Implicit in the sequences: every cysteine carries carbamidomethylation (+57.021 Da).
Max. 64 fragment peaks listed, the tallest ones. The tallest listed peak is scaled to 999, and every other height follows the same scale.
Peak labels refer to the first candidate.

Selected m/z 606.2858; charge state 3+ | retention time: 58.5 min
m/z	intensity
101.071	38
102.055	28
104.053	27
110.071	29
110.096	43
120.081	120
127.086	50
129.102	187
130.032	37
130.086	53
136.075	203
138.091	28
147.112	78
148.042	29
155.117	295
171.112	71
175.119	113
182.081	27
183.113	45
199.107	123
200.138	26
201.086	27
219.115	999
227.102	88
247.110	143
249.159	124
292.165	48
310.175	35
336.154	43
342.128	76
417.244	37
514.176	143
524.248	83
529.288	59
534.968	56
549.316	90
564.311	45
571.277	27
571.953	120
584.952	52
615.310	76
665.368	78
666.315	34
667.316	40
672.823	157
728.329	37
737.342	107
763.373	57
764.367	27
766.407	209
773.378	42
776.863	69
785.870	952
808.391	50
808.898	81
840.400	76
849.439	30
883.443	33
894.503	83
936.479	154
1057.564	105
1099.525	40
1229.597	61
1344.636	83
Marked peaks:
- immonium E, 102.055
- immonium M, 104.053
- immonium F, 120.081
- immonium Y, 136.075
- y1, 175.119
- b2-CH4SO, 183.113
- int(PE-CO), 199.107
- a2, 219.115
- int(PE), 227.102
- b2, 247.110
- int(YK), 292.165
- int(PED), 342.128
- y3, 417.244
- int(PEDGD), 514.176
- y13³⁺, 524.248
- y8²⁺, 529.288
- y4, 564.311
- precursor-CH4SO³⁺, 584.952
- y10²⁺, 615.310
- y11²⁺, 672.823
- y12²⁺, 737.342
- y6, 766.407
- y13-H2O²⁺, 776.863
- y13²⁺, 785.870
- y7, 894.503
- y8, 1057.564
- y11, 1344.636
Peptide call: M(ox)VPEDGDYKTTFIER
Confidence in the match: 0.99
Calculated mass: 1815.8349 Da
Error: +0.4 ppm
Cleavages seen: 10 of 14
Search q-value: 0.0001
Measured neutral mass: 1815.836 Da

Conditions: The sample originates from Marchantia polymorpha. Sample details: run type: fraction series; material: thallus with rhizoids; pooled conditions: Tak-1, Tak-2, Mpfer-1, Mpmri-1; extract: strong cation exchange fractionation; fraction: SCX fraction 7. Proteolysis was carried out with trypsin. MS/MS on Q Exactive Plus, fragmentation by HCD.